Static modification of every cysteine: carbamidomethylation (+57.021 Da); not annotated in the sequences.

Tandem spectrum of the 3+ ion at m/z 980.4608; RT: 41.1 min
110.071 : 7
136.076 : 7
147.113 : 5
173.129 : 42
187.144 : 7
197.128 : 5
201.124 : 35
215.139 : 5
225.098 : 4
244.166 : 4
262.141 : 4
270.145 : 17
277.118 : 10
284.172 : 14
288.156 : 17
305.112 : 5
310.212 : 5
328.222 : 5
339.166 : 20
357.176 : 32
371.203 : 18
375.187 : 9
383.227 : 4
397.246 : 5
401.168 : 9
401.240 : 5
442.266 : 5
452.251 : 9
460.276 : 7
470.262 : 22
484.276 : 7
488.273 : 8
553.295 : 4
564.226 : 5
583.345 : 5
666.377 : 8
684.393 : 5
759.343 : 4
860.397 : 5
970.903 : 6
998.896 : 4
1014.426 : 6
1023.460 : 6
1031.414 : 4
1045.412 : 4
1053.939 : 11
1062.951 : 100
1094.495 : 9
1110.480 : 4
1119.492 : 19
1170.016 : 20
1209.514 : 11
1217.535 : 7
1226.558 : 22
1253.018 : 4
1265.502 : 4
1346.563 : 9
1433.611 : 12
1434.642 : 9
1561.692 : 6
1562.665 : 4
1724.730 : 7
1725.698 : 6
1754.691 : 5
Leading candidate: SLSSILTLPSSEYQSHDAYTCEVSHK
Reliability: 99%
Other candidates: none close
Formula: C126H195N33O46S
Calculated mass: 2938.3655 Da
Share of listed intensity explained: 79%
Backbone bonds with an ion: 20 of 25
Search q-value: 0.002
Measured neutral mass: 2938.361 Da
Marked peaks:
110.071 : 7 "imm H"
136.076 : 7 "imm Y"
147.113 : 5 "y1"
173.129 : 42 "a2"
187.144 : 7 "internal LT-CO"
197.128 : 5 "internal LT-H2O"
201.124 : 35 "b2"
215.139 : 5 "internal LT"
225.098 : 4 "internal SH"
244.166 : 4 "none"
262.141 : 4 "none"
270.145 : 17 "b3-H2O"
277.118 : 10 "none"
284.172 : 14 "y2"
288.156 : 17 "b3"
305.112 : 5 "none"
310.212 : 5 "internal ILT-H2O"
328.222 : 5 "internal ILT"
339.166 : 20 "none"
357.176 : 32 "b4-H2O"
371.203 : 18 "y3"
375.187 : 9 "b4"
383.227 : 4 "none"
397.246 : 5 "none"
401.168 : 9 "internal PSSE"
401.240 : 5 "internal LSSI"
442.266 : 5 "none"
452.251 : 9 "none"
460.276 : 7 "a5"
470.262 : 22 "b5-H2O"
484.276 : 7 "none"
488.273 : 8 "b5"
553.295 : 4 "none"
564.226 : 5 "internal PSSEY"
583.345 : 5 "b6-H2O"
666.377 : 8 "none"
684.393 : 5 "b7-H2O"
759.343 : 4 "y6"
860.397 : 5 "y7"
970.903 : 6 "y16++"
998.896 : 4 "none"
1014.426 : 6 "y17++"
1023.460 : 6 "y8"
1031.414 : 4 "none"
1045.412 : 4 "none"
1053.939 : 11 "y18-H2O++"
1062.951 : 100 "y18++"
1094.495 : 9 "y9"
1110.480 : 4 "y19-H2O++"
1119.492 : 19 "y19++"
1170.016 : 20 "y20++"
1209.514 : 11 "y10"
1217.535 : 7 "none"
1226.558 : 22 "y21++"
1253.018 : 4 "none"
1265.502 : 4 "none"
1346.563 : 9 "y11"
1433.611 : 12 "y12"
1434.642 : 9 "none"
1561.692 : 6 "none"
1562.665 : 4 "none"
1724.730 : 7 "y14"
1725.698 : 6 "none"
1754.691 : 5 "none"

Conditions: Enzymatic digestion was performed using trypsin. The spectra were recorded on LTQ Orbitrap Elite.